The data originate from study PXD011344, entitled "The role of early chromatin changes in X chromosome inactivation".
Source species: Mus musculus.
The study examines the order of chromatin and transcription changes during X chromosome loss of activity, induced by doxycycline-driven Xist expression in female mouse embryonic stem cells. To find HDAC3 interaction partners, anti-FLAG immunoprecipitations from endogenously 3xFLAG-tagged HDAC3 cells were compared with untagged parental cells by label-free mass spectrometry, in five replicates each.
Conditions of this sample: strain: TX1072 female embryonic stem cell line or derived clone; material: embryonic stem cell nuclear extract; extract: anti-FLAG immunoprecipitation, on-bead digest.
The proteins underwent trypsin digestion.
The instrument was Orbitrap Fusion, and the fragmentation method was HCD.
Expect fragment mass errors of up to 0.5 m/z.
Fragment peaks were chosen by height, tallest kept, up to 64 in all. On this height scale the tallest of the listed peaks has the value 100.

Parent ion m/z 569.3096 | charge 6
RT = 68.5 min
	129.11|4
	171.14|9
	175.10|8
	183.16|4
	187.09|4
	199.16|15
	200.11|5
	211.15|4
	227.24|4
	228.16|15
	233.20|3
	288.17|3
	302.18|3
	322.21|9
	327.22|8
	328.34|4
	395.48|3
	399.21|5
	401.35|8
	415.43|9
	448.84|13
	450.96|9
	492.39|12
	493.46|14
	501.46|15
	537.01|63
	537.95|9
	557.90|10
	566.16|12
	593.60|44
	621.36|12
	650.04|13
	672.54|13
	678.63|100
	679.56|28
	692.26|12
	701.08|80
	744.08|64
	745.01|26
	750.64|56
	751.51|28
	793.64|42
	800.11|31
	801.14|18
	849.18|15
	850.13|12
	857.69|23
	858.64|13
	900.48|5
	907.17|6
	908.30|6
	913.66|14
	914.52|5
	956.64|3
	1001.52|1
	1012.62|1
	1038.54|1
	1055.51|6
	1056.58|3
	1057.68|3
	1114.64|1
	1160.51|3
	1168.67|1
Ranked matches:
#1 IRHVDAHATLNDGVVVQVMGLLSNNNQALRR (confidence 0.99)
Elemental formula: C144H244N50O44S
Mass error: +0.8 ppm
Bonds covered: 20 of 30
Protein: Ras GTPase-activating protein-binding protein 1 (G3bp1, P97855)
Protein positions: 77-107
Taxon: Mus musculus
What each peak is:
	129.11|4 (unassigned)
	171.14|9 (unassigned)
	175.10|8 (y1)
	183.16|4 (unassigned)
	187.09|4 (unassigned)
	199.16|15 (unassigned)
	200.11|5 (unassigned)
	211.15|4 (unassigned)
	227.24|4 (unassigned)
	228.16|15 (unassigned)
	233.20|3 (unassigned)
	288.17|3 (unassigned)
	302.18|3 (unassigned)
	322.21|9 (y5++)
	327.22|8 (unassigned)
	328.34|4 (unassigned)
	395.48|3 (unassigned)
	399.21|5 (unassigned)
	401.35|8 (unassigned)
	415.43|9 (b7++)
	448.84|13 (unassigned)
	450.96|9 (b8++)
	492.39|12 (unassigned)
	493.46|14 (y8++)
	501.46|15 (b9++)
	537.01|63 (y9++)
	537.95|9 (unassigned)
	557.90|10 (b10++)
	566.16|12 (unassigned)
	593.60|44 (y10++)
	621.36|12 (b5)
	650.04|13 (y11++)
	672.54|13 (b12++)
	678.63|100 (y12++)
	679.56|28 (unassigned)
	692.26|12 (b6)
	701.08|80 (b13++)
	744.08|64 (y13++)
	745.01|26 (unassigned)
	750.64|56 (b14++)
	751.51|28 (unassigned)
	793.64|42 (y14++)
	800.11|31 (b15++)
	801.14|18 (unassigned)
	849.18|15 (unassigned)
	850.13|12 (unassigned)
	857.69|23 (y15++)
	858.64|13 (unassigned)
	900.48|5 (b8)
	907.17|6 (unassigned)
	908.30|6 (unassigned)
	913.66|14 (b17++)
	914.52|5 (unassigned)
	956.64|3 (y17++)
	1001.52|1 (b9)
	1012.62|1 (unassigned)
	1038.54|1 (unassigned)
	1055.51|6 (y9-NH3)
	1056.58|3 (y9-NH3 isotope)
	1057.68|3 (unassigned)
	1114.64|1 (b10)
	1160.51|3 (unassigned)
	1168.67|1 (unassigned)